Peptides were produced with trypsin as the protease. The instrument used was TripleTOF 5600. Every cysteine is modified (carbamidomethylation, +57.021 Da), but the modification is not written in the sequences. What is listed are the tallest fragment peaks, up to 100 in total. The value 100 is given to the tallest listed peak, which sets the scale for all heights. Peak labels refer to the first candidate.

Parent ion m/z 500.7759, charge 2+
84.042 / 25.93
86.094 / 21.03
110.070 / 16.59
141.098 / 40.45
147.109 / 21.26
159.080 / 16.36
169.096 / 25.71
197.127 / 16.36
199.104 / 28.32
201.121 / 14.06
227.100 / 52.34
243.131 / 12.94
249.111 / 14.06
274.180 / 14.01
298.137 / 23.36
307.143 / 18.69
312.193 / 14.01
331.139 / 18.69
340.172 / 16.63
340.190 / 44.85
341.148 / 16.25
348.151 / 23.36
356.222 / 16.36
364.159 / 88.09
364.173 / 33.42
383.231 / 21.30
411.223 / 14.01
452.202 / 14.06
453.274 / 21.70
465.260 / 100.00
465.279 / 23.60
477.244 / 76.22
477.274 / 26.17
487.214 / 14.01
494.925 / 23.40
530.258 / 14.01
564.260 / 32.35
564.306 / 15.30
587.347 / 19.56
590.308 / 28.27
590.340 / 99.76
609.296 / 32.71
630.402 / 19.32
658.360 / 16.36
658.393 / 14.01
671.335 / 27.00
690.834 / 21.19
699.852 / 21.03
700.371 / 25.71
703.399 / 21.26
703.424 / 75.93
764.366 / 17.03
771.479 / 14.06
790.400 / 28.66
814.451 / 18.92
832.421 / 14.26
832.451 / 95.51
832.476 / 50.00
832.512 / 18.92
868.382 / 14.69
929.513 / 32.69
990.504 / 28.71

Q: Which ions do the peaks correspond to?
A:
86.094 imm. L/I
169.096 b2
298.137 b3
307.143 y2
364.159 y3
383.231 a4
411.223 b4
465.260 y8++
477.244 y4
590.340 y5
703.424 y6
814.451 y7-H2O
832.451 y7
929.513 y8

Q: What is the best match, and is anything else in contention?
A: APEILLGCK
Probability: 0.99

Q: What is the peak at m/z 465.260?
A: At m/z 465.260 the ion is y8++, which denotes the last 8 residues (PEILLGCK), charge 2+.

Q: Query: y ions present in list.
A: y2, y3, y4, y5, y6, y7 and y8.

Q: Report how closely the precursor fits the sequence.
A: The calculated m/z is 500.7784, so the error is -5.0 ppm.

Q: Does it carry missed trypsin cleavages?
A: Zero missed sites.